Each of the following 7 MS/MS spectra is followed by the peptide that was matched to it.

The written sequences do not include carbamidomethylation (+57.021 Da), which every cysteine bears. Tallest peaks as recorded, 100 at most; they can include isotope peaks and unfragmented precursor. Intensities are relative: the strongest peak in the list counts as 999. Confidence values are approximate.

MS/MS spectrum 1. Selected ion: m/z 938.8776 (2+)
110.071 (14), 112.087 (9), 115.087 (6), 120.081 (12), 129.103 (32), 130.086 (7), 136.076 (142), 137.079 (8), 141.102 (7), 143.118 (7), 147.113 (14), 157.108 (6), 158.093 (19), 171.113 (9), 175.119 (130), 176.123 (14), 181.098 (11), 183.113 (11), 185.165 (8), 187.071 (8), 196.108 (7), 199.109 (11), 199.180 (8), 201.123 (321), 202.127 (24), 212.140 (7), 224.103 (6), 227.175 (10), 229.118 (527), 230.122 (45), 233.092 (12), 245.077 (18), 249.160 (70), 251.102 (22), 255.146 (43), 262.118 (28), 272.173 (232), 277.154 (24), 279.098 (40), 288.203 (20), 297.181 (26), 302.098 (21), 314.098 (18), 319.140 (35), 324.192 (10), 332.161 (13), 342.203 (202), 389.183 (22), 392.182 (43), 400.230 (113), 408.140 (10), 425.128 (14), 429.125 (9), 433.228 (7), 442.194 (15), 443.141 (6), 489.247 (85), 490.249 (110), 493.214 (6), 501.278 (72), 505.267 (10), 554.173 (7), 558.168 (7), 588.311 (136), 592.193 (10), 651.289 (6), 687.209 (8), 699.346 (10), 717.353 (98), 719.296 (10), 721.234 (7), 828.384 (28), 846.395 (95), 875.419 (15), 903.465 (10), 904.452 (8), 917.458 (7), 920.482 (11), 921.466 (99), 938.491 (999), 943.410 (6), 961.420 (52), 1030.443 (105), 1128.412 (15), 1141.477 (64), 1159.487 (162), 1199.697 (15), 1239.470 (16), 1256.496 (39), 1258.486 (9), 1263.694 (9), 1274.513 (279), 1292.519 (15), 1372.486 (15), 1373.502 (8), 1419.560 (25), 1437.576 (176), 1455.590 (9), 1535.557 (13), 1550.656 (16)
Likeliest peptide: DLLYDES(+79.97)DEESTGAPR
Probability: 98%
Other candidates: none in contention
Modified residues: phosphorylation on S7; Bond coverage: 12 of 15; Observed mass: 1875.741 Da
Assigned peaks:
112.087  imm R-NH3
136.076  imm Y
137.079  imm Y 13C
157.108  y1-H2O+
158.093  y1-NH3+
175.119  y1+
176.123  y1+ 13C
199.180  int LL-CO
201.123  a2+
202.127  a2+ 13C
227.175  int LL
229.118  b2+
230.122  b2+ 13C
245.077  int DE
249.160  int LY-CO
251.102  int YD-CO
255.146  y2-NH3+
272.173  y2+
277.154  int LY
279.098  int YD
324.192  b3-H2O+
342.203  b3+
392.182  int LYD
400.230  y4+
408.140  int YDE
501.278  y5+
505.267  b4+
588.311  y6+
699.346  y7-H2O+
717.353  y7+
719.296  y13-H3PO4++
828.384  y8-H2O+
846.395  y8+
943.410  y9-H2O+
961.420  y9+
1030.443  y10-H3PO4+
1128.412  y10+
1159.487  y11-H3PO4+
1274.513  y12-H3PO4+
1372.486  y12+
1373.502  y12+ 13C
1437.576  y13-H3PO4+
1535.557  y13+
1550.656  y14-H3PO4+

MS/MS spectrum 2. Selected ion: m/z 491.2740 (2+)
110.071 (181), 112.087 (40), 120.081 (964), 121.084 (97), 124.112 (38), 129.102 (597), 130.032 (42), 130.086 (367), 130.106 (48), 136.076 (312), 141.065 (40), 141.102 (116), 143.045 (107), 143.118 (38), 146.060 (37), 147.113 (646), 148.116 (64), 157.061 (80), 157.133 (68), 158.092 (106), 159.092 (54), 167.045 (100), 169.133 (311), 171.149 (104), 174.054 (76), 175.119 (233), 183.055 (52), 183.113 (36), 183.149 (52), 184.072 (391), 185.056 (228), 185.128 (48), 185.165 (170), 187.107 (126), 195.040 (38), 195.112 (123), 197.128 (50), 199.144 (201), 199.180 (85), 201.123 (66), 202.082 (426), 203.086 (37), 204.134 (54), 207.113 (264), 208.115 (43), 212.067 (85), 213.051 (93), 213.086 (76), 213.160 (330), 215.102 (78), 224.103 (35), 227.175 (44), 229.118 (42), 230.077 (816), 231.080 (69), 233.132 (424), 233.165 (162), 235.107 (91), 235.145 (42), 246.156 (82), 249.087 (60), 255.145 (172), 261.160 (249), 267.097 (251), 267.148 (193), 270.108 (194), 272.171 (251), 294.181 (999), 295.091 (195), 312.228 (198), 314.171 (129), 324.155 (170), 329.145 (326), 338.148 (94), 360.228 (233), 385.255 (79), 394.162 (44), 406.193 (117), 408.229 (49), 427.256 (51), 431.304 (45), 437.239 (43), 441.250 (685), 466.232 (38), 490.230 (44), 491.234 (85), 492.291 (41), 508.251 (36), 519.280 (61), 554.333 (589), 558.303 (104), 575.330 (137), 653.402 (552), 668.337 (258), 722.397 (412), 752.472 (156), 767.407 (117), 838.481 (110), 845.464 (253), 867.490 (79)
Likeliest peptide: NDVVLFFK
Probability: 99%
Other candidates: none in contention
Modified residues: none; Bond coverage: 7 of 7; Observed mass: 980.533 Da
Assigned peaks:
120.081  imm F
121.084  imm F 13C
129.102  y1-H2O+
130.086  y1-NH3+
130.106  y1-H2O+ 13C
147.113  y1+
148.116  y1+ 13C
202.082  a2+
203.086  a2+ 13C
212.067  b2-H2O+
213.051  b2-NH3+
230.077  b2+
231.080  b2+ 13C
294.181  y2+
312.228  int VVL
314.171  int DVV
329.145  b3+
360.228  int VLF
408.229  int LFF
427.256  int DVVL
441.250  y3+
554.333  y4+
653.402  y5+
752.472  y6+
867.490  y7+

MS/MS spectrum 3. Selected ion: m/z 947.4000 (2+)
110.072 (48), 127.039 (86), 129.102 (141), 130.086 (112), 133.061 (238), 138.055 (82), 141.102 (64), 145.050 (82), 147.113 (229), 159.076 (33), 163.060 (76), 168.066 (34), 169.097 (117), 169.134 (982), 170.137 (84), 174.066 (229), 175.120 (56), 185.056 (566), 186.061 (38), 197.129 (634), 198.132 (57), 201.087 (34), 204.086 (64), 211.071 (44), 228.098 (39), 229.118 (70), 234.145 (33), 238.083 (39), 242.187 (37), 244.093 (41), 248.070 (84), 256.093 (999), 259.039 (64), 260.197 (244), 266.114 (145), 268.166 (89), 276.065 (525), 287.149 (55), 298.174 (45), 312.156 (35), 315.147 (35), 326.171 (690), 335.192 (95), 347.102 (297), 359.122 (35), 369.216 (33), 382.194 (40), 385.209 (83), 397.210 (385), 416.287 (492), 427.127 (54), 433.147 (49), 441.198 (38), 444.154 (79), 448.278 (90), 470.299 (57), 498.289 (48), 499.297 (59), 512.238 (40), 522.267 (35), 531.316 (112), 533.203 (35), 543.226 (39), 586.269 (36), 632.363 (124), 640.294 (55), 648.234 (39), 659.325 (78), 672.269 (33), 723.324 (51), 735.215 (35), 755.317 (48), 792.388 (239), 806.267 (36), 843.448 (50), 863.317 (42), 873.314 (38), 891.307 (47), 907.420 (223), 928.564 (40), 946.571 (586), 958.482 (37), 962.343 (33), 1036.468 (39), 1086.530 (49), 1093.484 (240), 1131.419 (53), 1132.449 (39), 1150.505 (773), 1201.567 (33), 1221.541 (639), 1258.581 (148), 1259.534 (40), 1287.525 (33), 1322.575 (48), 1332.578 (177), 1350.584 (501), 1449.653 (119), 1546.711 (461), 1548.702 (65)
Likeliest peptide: DCAPVEAGGEDCTDGVIK as its M+1 isotope
Probability: 90%
Other candidates: none in contention
Modified residues: only the fixed ones; Bond coverage: 15 of 17; Observed mass: 1892.785 Da (M+1 peak)
Assigned peaks:
129.102  y1-H2O+
130.086  y1-NH3+
141.102  int AP-CO
147.113  y1+
169.097  int AP
169.134  int PV-CO
170.137  int PV-CO 13C
197.129  int PV
198.132  int PV 13C
201.087  int EA
229.118  int VE
242.187  y2-H2O+
244.093  int GGE
248.070  a2+
260.197  y2+
268.166  int APV
276.065  b2+
326.171  int PVE
347.102  b3+
359.122  int GGED
385.209  int DGVI
397.210  int APVE
416.287  y4+
444.154  b4+
531.316  y5+
543.226  b5+
632.363  y6+
672.269  b6+
792.388  y7+
907.420  y8+
1036.468  y9+
1093.484  y10+
1150.505  y11+
1221.541  y12+
1332.578  y13-H2O+
1350.584  y13+
1449.653  y14+
1546.711  y15+

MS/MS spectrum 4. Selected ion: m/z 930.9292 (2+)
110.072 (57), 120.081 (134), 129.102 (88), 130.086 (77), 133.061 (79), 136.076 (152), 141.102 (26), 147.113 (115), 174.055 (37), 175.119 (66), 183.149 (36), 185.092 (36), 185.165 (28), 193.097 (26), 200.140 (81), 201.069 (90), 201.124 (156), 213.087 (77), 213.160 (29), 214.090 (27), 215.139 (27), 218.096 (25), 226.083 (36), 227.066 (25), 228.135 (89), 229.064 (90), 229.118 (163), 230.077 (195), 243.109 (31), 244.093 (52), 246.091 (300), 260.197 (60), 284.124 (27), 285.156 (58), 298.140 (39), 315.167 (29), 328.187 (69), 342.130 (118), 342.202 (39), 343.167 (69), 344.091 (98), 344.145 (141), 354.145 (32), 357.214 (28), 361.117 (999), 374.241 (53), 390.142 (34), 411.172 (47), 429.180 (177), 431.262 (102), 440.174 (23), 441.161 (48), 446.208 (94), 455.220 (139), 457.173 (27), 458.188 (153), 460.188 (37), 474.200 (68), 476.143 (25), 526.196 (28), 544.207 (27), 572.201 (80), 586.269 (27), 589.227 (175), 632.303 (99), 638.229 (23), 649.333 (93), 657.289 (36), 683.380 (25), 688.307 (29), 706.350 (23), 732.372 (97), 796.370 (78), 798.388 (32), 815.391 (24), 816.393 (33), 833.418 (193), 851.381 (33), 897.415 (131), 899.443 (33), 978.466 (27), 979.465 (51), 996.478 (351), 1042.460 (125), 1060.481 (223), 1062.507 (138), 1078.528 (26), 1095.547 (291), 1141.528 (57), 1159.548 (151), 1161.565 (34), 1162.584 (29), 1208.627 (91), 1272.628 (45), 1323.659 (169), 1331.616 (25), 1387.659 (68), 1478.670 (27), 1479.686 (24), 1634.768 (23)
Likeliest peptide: MNDIDIVYTM(+15.99)W(+31.99)GNLK
Probability: 90%
Other candidates: none in contention
Modified residues: oxidation on M10 and dioxidation on W11; Bond coverage: 13 of 14; Observed mass: 1859.844 Da
Assigned peaks:
129.102  y1-H2O+
130.086  y1-NH3+
136.076  imm Y
147.113  y1+
185.165  int IV-CO
200.140  int NL-CO
201.124  int DI-CO
213.160  int IV
218.096  a2+
228.135  int NL
229.064  b2-NH3+
229.118  int DI
230.077  int ND
246.091  b2+
260.197  y2+
285.156  int GNL
328.187  int DIV
342.202  int IDI
344.091  b3-NH3+
344.145  int DID
357.214  y3-NH3+
361.117  b3+
374.241  y3+
390.142  int W(+31.99)GN
431.262  y4+
446.208  a4+
457.173  b4-NH3+
458.188  int NDID
474.200  b4+
572.201  b5-NH3+
589.227  b5+
632.303  y5-NH3+
649.333  y5+
732.372  y6-CH4SO+
796.370  y6+
833.418  y7-CH4SO+
897.415  y7+
996.478  y8-CH4SO+
1042.460  y8-H2O+
1060.481  y8+
1095.547  y9-CH4SO+
1141.528  y9-H2O+
1159.548  y9+
1208.627  y10-CH4SO+
1272.628  y10+
1323.659  y11-CH4SO+
1387.659  y11+

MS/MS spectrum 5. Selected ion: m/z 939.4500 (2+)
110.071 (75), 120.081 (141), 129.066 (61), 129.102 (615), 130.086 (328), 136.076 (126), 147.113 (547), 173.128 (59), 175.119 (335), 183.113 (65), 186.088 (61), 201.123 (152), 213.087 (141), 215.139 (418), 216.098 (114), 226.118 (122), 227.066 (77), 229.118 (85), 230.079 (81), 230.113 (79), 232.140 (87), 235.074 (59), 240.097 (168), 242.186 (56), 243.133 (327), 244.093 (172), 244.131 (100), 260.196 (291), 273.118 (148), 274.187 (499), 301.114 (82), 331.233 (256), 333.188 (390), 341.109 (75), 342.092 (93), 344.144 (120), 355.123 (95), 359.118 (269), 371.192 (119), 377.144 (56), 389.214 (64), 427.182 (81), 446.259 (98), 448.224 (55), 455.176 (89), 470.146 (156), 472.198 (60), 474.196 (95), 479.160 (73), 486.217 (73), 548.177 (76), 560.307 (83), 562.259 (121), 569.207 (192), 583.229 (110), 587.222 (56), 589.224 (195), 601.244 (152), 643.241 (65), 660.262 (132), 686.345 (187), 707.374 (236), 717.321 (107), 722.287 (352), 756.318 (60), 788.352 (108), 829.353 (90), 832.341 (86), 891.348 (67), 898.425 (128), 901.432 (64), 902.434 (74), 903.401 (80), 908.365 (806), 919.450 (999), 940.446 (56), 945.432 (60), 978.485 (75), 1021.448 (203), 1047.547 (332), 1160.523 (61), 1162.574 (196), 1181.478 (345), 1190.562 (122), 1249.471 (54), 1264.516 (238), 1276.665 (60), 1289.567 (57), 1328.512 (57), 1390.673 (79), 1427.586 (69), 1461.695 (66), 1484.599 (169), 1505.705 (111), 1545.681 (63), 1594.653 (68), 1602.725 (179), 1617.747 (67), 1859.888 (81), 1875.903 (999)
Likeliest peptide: LEQDDLDKPDFNDALK as its M+2 isotope
Probability: 90%
Other candidates: none in contention
Modified residues: none; Bond coverage: 13 of 15; Observed mass: 1876.885 Da (M+2 peak)
Assigned peaks:
120.081  imm F
129.102  y1-H2O+
130.086  y1-NH3+
147.113  y1+
215.139  a2+
242.186  y2-H2O+
243.133  b2+
260.196  y2+
301.114  int NDA
331.233  y3+
344.144  int DDL
359.118  int QDD
371.192  b3+
377.144  int DFN
446.259  y4+
474.196  int PDFN
486.217  b4+
560.307  y5+
583.229  b5-H2O+
589.224  int PDFND
601.244  b5+
660.262  int PDFNDA
707.374  y6+
829.353  b7+
901.432  y8-H2O+
902.434  y8-NH3+
919.450  y8+
1047.547  y9+
1162.574  y10+
1390.673  y12+
1505.705  y13+
1545.681  b13+
1875.903  parent+

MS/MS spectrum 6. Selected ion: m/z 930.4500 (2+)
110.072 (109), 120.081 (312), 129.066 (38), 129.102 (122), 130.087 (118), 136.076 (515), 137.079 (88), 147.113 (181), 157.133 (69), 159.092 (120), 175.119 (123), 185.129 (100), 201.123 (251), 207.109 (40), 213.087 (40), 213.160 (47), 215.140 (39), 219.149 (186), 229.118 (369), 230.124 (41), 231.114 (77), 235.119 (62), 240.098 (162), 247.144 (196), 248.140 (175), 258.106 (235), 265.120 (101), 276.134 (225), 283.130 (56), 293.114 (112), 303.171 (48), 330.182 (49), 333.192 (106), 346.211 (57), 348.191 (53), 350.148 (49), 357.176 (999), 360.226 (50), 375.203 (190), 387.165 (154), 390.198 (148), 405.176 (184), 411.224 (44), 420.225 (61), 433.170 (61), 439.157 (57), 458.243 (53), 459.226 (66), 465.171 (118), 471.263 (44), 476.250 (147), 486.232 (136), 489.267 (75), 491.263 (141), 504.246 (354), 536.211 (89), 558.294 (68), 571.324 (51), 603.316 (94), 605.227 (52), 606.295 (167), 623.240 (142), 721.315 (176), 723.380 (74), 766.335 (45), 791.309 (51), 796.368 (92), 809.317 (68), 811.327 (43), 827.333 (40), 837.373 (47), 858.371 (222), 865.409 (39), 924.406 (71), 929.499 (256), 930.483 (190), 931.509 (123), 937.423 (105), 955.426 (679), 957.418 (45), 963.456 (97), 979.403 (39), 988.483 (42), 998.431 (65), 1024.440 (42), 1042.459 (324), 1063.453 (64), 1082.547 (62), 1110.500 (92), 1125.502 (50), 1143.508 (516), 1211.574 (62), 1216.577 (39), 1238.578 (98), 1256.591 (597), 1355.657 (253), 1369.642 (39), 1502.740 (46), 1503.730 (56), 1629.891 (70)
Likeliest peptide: VEQFVLTSPHDDASWK as its M+1 isotope
Probability: 99%
Other candidates: none in contention
Modified residues: none; Bond coverage: 13 of 15; Observed mass: 1858.885 Da (M+1 peak)
Assigned peaks:
110.072  imm H
120.081  imm F
129.102  y1-H2O+
130.087  y1-NH3+
147.113  y1+
159.092  imm W
201.123  a2+
213.160  int VL
215.140  int LT
219.149  int FV-CO
229.118  b2+
235.119  int PH
240.098  int EQ-H2O
247.144  int FV
248.140  int QF-CO
258.106  int EQ
276.134  int QF
333.192  y2+
350.148  int PHD
357.176  b3+
360.226  int FVL
375.203  int QFV
387.165  int EQF-H2O
405.176  int EQF
420.225  y3+
439.157  int HDDA
465.171  int PHDD
476.250  a4+
486.232  b4-H2O+
491.263  y4+
504.246  b4+
536.211  int PHDDA
603.316  b5+
623.240  int PHDDAS
721.315  y6+
858.371  y7+
937.423  y8-H2O+
955.426  y8+
1024.440  y9-H2O+
1042.459  y9+
1125.502  y10-H2O+
1143.508  y10+
1238.578  y11-H2O+
1256.591  y11+
1355.657  y12+
1502.740  y13+

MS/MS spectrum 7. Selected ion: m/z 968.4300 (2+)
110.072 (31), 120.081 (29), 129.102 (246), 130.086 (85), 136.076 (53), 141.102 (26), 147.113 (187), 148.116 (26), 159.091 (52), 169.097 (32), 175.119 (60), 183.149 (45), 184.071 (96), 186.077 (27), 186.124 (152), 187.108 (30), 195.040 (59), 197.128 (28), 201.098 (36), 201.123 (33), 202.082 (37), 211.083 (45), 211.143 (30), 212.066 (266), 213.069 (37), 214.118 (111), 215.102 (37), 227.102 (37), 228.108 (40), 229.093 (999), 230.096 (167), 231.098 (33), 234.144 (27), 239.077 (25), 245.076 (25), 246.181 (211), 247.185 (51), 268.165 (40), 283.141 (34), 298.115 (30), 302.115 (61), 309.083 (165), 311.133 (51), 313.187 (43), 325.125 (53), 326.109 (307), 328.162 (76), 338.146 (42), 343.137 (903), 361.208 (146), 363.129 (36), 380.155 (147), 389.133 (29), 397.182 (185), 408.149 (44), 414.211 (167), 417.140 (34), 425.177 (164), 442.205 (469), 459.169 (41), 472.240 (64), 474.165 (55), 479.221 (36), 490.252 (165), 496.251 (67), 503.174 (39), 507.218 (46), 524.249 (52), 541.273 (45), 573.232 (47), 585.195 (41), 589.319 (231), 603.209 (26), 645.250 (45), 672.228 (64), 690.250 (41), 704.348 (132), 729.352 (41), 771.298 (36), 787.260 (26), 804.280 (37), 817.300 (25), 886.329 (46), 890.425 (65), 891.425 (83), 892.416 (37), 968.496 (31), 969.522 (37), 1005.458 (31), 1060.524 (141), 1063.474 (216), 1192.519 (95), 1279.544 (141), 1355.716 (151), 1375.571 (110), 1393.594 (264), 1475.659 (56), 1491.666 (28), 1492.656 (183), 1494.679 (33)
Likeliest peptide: NNNVVN(+0.98)SEGDWDVEDVK as its M+2 isotope
Probability: 90%
Other candidates: none in contention
Modified residues: deamidation on N6; Bond coverage: 12 of 16; Observed mass: 1934.845 Da (M+2 peak)
Assigned peaks:
129.102  y1-H2O+
130.086  y1-NH3+
147.113  y1+
148.116  y1+ 13C
159.091  imm W
186.124  int NV-CO
187.108  int VN(+0.98)-CO
201.098  a2+
211.083  b2-H2O+
212.066  b2-NH3+
213.069  b2-NH3+ 13C
214.118  int NV
215.102  int VN(+0.98)
229.093  b2+
230.096  b2+ 13C
231.098  b2+ 13C2
245.076  int ED
246.181  y2+
247.185  y2+ 13C
302.115  int DW
313.187  int NVV
325.125  b3-H2O+
326.109  b3-NH3+
328.162  int NNV
343.137  b3+
361.208  y3+
389.133  int N(+0.98)SEG
414.211  a4+
417.140  int DWD
425.177  b4-NH3+
442.205  b4+
459.169  int DVED
472.240  y4-H2O+
474.165  int GDWD
490.252  y4+
524.249  b5-NH3+
541.273  b5+
589.319  y5+
704.348  y6+
890.425  y7+
891.425  y7+ 13C
1005.458  y8+
1375.571  y12-H2O+
1492.656  y13+

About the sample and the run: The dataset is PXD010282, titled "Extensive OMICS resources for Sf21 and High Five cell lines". Organisms in this study: Spodoptera frugiperda and Trichoplusia ni. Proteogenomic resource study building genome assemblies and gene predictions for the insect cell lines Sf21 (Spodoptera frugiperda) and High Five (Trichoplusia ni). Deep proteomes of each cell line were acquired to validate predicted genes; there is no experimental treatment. The digestion used trypsin. Where isotope peaks gave a fragment's charge, it was converted to its singly charged m/z.